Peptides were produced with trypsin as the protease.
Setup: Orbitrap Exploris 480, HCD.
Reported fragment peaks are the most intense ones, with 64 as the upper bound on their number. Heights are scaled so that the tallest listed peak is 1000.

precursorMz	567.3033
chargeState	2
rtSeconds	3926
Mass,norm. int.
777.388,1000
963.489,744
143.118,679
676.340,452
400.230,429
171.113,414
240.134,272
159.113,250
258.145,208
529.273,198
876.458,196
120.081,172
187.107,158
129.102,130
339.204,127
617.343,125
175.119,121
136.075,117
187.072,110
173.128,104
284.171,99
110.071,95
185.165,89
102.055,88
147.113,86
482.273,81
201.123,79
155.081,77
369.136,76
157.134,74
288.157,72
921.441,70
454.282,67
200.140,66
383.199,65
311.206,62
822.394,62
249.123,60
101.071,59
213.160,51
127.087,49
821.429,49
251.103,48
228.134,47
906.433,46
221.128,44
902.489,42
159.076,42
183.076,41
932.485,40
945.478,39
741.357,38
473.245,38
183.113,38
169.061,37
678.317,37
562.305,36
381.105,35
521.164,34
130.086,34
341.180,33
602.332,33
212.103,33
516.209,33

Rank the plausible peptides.
- AVSVTFEPGAR (99%)

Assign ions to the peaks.
175.119 is y1; 400.230 is y4; 529.273 is y5; 676.340 is y6; 777.388 is y7; 876.458 is y8; 963.489 is y9; 171.113 is b2; 258.145 is b3; 945.478 is y9-H2O; 473.245 is y9-H2O 2+; 240.134 is b3-H2O; 339.204 is b4-H2O; 143.118 is a2; 127.087 is internal PG-CO; 155.081 is internal PG; 159.113 is internal VS-CO; 173.128 is internal VT-CO; 183.113 is internal VT-H2O; 187.107 is internal VS; 201.123 is internal VT; 221.128 is internal TF-CO; 249.123 is internal TF; 288.157 is internal SVT; 102.055 is imm. E; 120.081 is imm. F

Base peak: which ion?
m/z 777.388 is identified as y7, representing the last 7 residues (TFEPGAR), charge 1+.